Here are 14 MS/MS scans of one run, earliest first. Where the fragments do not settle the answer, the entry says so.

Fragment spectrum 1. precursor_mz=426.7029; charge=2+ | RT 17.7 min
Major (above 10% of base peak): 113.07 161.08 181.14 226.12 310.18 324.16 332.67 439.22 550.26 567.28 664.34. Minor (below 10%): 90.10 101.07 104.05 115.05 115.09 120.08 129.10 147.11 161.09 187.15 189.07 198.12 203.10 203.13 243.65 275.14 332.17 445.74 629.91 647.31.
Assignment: GMPQEER[Label:13C(6)] 99%
Mods: a heavy SILAC label on R7
Elemental formula: C27[13C]6H55N11O13S
Share of listed intensity explained: 71%
Cleavages seen: 5 of 6
Protein's organism: Homo sapiens
Assignments: imm Q (101.07), imm M (104.05), a2 (161.08), y1 (181.14), b2 (189.07), int(PQ-CO) (198.12), int(PQ) (226.12), y4-H2O++ (275.14), y2 (310.18), y5-NH3++ (324.16), y5++ (332.67), y3 (439.22), y4-NH3 (550.26), y4 (567.28), y5-NH3 (647.31), y5 (664.34)

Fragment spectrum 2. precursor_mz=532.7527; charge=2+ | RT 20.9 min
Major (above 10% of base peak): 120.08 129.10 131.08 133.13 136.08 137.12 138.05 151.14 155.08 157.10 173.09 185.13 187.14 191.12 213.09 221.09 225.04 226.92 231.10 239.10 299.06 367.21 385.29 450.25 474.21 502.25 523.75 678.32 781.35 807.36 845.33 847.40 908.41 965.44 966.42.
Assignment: VGTEC[+125.0477]GNQK[+4.0251] 90%
Protein's organism: Homo sapiens
Assignments: a2 (129.10), y1-H2O (133.13), y1 (151.14), b2 (157.10), y8-H2O++ (474.21), prec-H2O++ (523.75), y5 (678.32), y6 (807.36), y7 (908.41), y8 (965.44)

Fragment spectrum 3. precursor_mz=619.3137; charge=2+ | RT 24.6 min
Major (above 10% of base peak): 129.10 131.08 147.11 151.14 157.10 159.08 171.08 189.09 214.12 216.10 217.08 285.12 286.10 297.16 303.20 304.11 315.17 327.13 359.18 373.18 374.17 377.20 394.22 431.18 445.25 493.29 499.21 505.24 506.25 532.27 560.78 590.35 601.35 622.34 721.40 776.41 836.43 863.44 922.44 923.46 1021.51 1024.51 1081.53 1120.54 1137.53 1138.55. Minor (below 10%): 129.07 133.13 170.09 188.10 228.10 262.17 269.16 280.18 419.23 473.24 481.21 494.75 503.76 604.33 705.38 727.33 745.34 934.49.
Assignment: VGGTSDVEVNEK[Label:2H(4)] 99%
Mods: a SILAC label on K12
Elemental formula: C50H80[2H]4N14O22
Share of listed intensity explained: 71%
Cleavages seen: 11 of 11
Protein's organism: Homo sapiens
Assignments: a2 (129.10), int(GT-CO) (131.08), y1-H2O (133.13), y1 (151.14), b2 (157.10), int(GT) (159.08), int(TS-H2O) (171.08), int(TS) (189.09), b3 (214.12), int(GGT) (216.10), y2-H2O (262.17), y2 (280.18), int(TSD-H2O) (286.10), b4-H2O (297.16), int(TSD) (304.11), b4 (315.17), y3-NH3 (377.20), y3 (394.22), int(SDVE) (431.18), y4 (493.29), b6-H2O (499.21), y9-H2O++ (503.76), y10-H2O++ (532.27), y11-H2O++ (560.78), y5-H2O (604.33), y5 (622.34), y6 (721.40), b8-H2O (727.33), b8 (745.34), y7 (836.43), y8 (923.46), y9 (1024.51), y10 (1081.53), y11-H2O (1120.54), y11 (1138.55)

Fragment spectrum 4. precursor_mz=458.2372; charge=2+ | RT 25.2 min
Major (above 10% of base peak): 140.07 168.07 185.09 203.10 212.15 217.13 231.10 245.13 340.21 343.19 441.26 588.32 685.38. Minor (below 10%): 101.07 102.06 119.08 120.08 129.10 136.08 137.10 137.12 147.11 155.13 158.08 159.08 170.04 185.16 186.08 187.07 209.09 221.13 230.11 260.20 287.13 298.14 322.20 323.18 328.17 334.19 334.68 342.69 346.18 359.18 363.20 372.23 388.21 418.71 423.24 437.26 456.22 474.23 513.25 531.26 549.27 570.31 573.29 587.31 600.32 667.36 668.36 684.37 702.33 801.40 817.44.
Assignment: TEPFTQGK[Label:13C(6)15N(2)] 99%
Mods: a heavy SILAC label on K8
Elemental formula: C34[13C]6H62N8[15N]2O14
Share of listed intensity explained: 76%
Cleavages seen: 6 of 7
Protein's organism: Homo sapiens
Assignments: imm Q (101.07), imm E (102.06), imm F (120.08), y1-H2O (137.12), y1 (155.13), a2 (203.10), y2 (212.15), int(PF-CO) (217.13), y4++ (221.13), int(TQ) (230.11), b2 (231.10), int(PF) (245.13), int(TQG) (287.13), y3-H2O (322.20), y3-NH3 (323.18), int(PFT-H2O) (328.17), y6-H2O++ (334.19), y6-NH3++ (334.68), y3 (340.21), y6++ (343.19), int(PFT) (346.18), y4-H2O (423.24), y4 (441.26), int(PFTQ) (474.23), int(PFTQG) (531.26), y5-H2O (570.31), y5 (588.32), y6-H2O (667.36), y6 (685.38)

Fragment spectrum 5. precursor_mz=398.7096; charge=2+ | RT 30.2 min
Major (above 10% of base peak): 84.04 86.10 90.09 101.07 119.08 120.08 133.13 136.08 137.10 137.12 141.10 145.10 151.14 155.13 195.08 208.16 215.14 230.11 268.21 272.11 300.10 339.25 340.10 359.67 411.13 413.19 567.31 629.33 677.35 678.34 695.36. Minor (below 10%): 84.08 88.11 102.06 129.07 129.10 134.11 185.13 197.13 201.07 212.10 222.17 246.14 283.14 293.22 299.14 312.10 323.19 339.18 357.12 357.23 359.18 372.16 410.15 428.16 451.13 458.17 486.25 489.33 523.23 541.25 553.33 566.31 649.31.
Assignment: AC[+125.0477]GATLK[+8.0142] 60%
Assignments: imm L/I (86.10), y1-H2O (137.12), y1 (155.13), int(GAT-H2O) (212.10), int(GAT) (230.11), y2 (268.21), a2 (272.11), b2 (300.10), b3 (357.12), b4-H2O (410.15), b4 (428.16), int(C[+125.0477]GAT) (458.17)

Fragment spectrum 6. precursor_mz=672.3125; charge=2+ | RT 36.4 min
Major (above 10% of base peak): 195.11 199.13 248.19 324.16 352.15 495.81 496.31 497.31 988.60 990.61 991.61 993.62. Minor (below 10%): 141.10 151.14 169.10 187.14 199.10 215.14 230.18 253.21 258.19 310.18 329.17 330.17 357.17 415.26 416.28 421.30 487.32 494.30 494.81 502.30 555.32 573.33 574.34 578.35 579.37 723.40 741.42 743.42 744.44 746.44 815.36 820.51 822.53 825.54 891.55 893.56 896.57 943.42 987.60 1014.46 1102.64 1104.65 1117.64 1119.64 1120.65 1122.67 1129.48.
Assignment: TLDAQFENDER[Label:13C(6)] 70%
Assignments: a2 (187.14), b2 (215.14), y2 (310.18), b3 (330.17), y6 (815.36), y7 (943.42), y8 (1014.46), y9 (1129.48)

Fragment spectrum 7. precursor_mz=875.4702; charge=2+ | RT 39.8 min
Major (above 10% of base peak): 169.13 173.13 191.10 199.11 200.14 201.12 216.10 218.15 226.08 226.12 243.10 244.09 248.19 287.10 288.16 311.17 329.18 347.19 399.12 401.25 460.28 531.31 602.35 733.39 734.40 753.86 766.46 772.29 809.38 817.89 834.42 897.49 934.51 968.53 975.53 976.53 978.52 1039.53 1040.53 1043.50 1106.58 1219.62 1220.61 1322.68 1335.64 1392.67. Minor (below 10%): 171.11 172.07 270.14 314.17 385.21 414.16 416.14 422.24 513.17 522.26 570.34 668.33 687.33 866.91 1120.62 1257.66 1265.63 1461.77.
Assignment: LSQVSDSVSGQTVVDPK[Label:2H(4)] 55%
Assignments: a2 (173.13), b2 (201.12), y2 (248.19), b3-H2O (311.17), b3 (329.18), y9 (934.51), y11 (1120.62), y13 (1322.68)

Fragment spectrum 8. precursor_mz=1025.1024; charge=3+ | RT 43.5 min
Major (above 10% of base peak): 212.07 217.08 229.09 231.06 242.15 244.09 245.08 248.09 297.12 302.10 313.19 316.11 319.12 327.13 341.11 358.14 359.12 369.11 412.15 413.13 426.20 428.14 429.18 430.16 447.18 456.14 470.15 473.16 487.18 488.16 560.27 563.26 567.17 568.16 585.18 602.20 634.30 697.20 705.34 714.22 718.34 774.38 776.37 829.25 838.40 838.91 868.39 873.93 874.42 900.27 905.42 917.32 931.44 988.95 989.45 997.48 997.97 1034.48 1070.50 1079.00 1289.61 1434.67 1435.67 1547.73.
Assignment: DENNEEDAYPDNVHAAAEEK[GG]SAIQAND 90%
Mods: a diglycine remnant of ubiquitin on K20
Elemental formula: C124H185N37O55
Share of listed intensity explained: 66%
Cleavages seen: 11 of 26
Protein's organism: Homo sapiens
Assignments: a2 (217.08), int(NN) (229.09), y2-NH3 (231.06), int(IQ) (242.15), int(EN) (244.09), b2 (245.08), y2 (248.09), y3-NH3 (302.10), int(AIQ) (313.19), int(EDA) (316.11), y3 (319.12), int(PDN) (327.13), b3-H2O (341.11), int(ENN) (358.14), b3 (359.12), int(PDNV) (426.20), y4-H2O (429.18), y4-NH3 (430.16), y4 (447.18), b4-NH3 (456.14), b4 (473.16), int(ENNE) (487.18), int(NEED) (488.16), y5 (560.27), int(PDNVH) (563.26), b5-NH3 (585.18), b5 (602.20), int(PDNVHA) (634.30), b6-NH3 (714.22), y7 (718.34), y14-NH3++ (776.37), b7-NH3 (829.25), b8 (917.32), y18-NH3++ (988.95), y18-NH3++ isotope (989.45), y19-NH3++ (1070.50), y19++ (1079.00), y11 (1289.61)

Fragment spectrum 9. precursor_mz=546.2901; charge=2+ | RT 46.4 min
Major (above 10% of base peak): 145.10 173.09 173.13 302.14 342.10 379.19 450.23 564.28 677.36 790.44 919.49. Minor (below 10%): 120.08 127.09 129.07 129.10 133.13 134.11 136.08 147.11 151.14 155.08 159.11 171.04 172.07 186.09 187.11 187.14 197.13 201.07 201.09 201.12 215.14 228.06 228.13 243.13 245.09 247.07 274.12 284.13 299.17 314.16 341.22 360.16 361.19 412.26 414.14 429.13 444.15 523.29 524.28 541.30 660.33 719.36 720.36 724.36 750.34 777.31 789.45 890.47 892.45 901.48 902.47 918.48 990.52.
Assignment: TAELLNAC[+125.0477]K[+4.0251] 90%
Protein's organism: Homo sapiens
Assignments: y1-H2O (133.13), y1-NH3 (134.11), a2 (145.10), y1 (151.14), b2-H2O (155.08), b2 (173.09), int(NA) (186.09), int(AE) (201.09), int(EL-CO) (215.14), int(LN) (228.13), int(EL) (243.13), b3-H2O (284.13), int(LNA) (299.17), b3 (302.14), int(LLN) (341.22), y2-H2O (361.19), y2 (379.19), int(LLNA) (412.26), int(NAC[+125.0477]) (414.14), y3 (450.23), y4 (564.28), y5-NH3 (660.33), y5 (677.36), y6 (790.44), y7-H2O (901.48), y7 (919.49), y8 (990.52)

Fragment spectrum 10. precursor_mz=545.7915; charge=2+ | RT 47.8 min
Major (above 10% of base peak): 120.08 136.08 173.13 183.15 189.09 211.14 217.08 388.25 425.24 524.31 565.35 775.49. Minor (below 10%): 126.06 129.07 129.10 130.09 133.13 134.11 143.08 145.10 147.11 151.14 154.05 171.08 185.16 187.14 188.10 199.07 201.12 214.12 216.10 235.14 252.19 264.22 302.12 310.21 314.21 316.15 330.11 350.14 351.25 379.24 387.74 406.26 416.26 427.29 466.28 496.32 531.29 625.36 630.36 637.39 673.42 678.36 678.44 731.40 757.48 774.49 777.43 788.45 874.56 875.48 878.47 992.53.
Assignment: NTSDFVYLK[Label:2H(4)] 85%
Mods: a SILAC label on K9
Elemental formula: C50H71[2H]4N11O16
Share of listed intensity explained: 13%
Cleavages seen: 6 of 8
Protein's organism: Homo sapiens
Assignments: imm F (120.08), y1-H2O (133.13), y1-NH3 (134.11), imm Y (136.08), y1 (151.14), a2 (188.10), b2-NH3 (199.07), b2 (216.10), y2 (264.22), y3 (427.29), y5 (673.42), y6 (788.45), y7 (875.48)

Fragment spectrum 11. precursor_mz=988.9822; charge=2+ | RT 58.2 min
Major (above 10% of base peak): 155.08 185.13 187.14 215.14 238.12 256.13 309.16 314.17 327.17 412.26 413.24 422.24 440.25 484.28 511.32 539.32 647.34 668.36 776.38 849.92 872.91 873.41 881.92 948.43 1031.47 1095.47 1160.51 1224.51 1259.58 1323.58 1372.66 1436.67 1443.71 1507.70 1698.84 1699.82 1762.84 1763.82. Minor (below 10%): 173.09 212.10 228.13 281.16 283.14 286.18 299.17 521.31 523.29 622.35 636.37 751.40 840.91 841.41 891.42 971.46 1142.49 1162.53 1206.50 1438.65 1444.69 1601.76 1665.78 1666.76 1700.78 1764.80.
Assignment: TIPGTALVEM[Oxidation]GDEYAVER[Label:13C(6)15N(4)] 99%
Mods: oxidation on M10 and a heavy SILAC label on R18
Elemental formula: C78[13C]6H135N17[15N]4O31S
Share of listed intensity explained: 79%
Cleavages seen: 15 of 17
Protein's organism: Homo sapiens
Assignments: int(PG) (155.08), int(TA) (173.09), y1 (185.13), a2 (187.14), b2 (215.14), int(PGT-H2O) (238.12), int(PGT) (256.13), int(TAL) (286.18), y2 (314.17), int(PGTA) (327.17), y3 (413.24), int(PGTAL) (440.25), y4 (484.28), b6-H2O (523.29), int(PGTALV) (539.32), b7-H2O (636.37), y5 (647.34), y6 (776.38), y16-CH4SO++ (849.92), y16-H2O++ (872.91), y7-H2O (873.41), y16++ (881.92), y7 (891.42), y8 (948.43), y9-CH4SO (1031.47), y9 (1095.47), y10-CH4SO (1160.51), y10-H2O (1206.50), y10 (1224.51), y11-CH4SO (1259.58), y11 (1323.58), y12-CH4SO (1372.66), y12 (1436.67), y13-CH4SO (1443.71), y13 (1507.70), y15 (1665.78), y16 (1762.84)

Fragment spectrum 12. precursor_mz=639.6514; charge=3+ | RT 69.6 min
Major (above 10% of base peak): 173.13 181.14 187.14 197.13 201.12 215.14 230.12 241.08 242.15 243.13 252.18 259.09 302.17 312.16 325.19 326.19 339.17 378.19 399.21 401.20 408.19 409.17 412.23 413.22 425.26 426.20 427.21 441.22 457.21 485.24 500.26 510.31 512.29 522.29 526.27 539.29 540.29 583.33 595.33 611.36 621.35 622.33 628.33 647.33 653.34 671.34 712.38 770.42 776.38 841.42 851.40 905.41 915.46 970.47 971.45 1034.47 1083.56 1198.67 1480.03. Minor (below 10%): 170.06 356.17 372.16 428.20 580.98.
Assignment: TLADVNGVIEEEFTM[Oxidation]AR[Label:13C(6)] 99%
Mods: oxidation on M15 and a heavy SILAC label on R17
Elemental formula: C75[13C]6H131N21O30S
Share of listed intensity explained: 33%
Cleavages seen: 11 of 16
Protein's organism: Homo sapiens
Assignments: y1 (181.14), a2 (187.14), b2-H2O (197.13), b2 (215.14), y2 (252.18), y3 (399.21), b4 (401.20), b5 (500.26), y5-CH4SO (583.33), y5 (647.33), b7 (671.34), y6 (776.38), y7 (905.41), y8 (1034.47)

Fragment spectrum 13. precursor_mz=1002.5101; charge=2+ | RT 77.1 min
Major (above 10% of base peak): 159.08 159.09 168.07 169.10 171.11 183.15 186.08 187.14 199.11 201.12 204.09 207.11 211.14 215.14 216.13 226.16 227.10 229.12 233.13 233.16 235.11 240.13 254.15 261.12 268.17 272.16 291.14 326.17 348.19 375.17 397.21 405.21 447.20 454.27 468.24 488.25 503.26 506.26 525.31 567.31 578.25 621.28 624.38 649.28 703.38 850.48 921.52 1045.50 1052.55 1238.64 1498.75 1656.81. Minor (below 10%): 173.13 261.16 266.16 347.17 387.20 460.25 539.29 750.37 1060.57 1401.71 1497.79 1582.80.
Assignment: SFIGTPYWMAPEVAAVEK[Label:13C(6)15N(2)] 99%
Mods: a heavy SILAC label on K18
Elemental formula: C88[13C]6H138N18[15N]2O26S
Share of listed intensity explained: 74%
Cleavages seen: 12 of 17
Protein's organism: Homo sapiens
Assignments: int(GT) (159.08), imm W (159.09), int(AP) (169.10), int(IG) (171.11), int(TP) (199.11), int(EV-CO) (201.12), a2 (207.11), int(PE) (227.10), int(EV) (229.12), int(PY-CO) (233.13), int(FI-CO) (233.16), b2 (235.11), int(IGT-H2O) (254.15), int(PY) (261.12), int(FI) (261.16), y2-H2O (266.16), int(IGT) (272.16), int(PEV) (326.17), b3 (348.19), b4-H2O (387.20), int(APEV) (397.21), b4 (405.21), int(PYW) (447.20), y4 (454.27), int(PEVAA) (468.24), b5-H2O (488.25), b5 (506.26), y5 (525.31), int(PEVAAV) (567.31), int(PYWM) (578.25), y6 (624.38), int(PYWMA) (649.28), y8 (850.48), y9 (921.52), y10 (1052.55), y11 (1238.64), y12 (1401.71), y13 (1498.75), y15 (1656.81)

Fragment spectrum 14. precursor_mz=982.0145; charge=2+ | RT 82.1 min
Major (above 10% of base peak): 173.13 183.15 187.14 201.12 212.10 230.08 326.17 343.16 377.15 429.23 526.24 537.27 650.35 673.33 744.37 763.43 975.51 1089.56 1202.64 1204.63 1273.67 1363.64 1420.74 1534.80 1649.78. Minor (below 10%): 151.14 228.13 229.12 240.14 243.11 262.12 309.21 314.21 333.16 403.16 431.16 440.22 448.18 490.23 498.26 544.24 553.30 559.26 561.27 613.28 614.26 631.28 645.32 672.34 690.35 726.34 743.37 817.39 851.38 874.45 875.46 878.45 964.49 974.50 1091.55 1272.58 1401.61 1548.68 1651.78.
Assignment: SLIDNFALNPDILC[+125.0477]SAK[+4.0251] 90%
Protein's organism: Homo sapiens
Assignments: y1 (151.14), a2 (173.13), b2 (201.12), int(NP) (212.10), int(LN) (228.13), int(ID) (229.12), int(DN) (230.08), int(NF) (262.12), y3 (309.21), b3 (314.21), int(PDI) (326.17), int(NFA) (333.16), int(IDN) (343.16), int(DNF) (377.15), b4 (429.23), int(LNPD) (440.22), int(DNFA) (448.18), int(IDNF) (490.23), b5-NH3 (526.24), y4 (537.27), y5 (650.35), b6-H2O (672.34), b6 (690.35), b7-H2O (743.37), b7-NH3 (744.37), y6 (763.43), y7 (878.45), y8 (975.51), y9 (1089.56), y10 (1202.64), y11 (1273.67), y12 (1420.74), y13 (1534.80)

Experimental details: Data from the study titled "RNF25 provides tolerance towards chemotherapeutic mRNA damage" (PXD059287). This sample is of Homo sapiens origin. Experimental condition: strain: HAP1; material: cells; dose: 5 µM; time: 4 hours; extract: diGly (ubiquitin remnant) peptide enrichment. The proteins underwent trypsin digestion. MS2 spectra: HCD, acquired on Q Exactive Plus.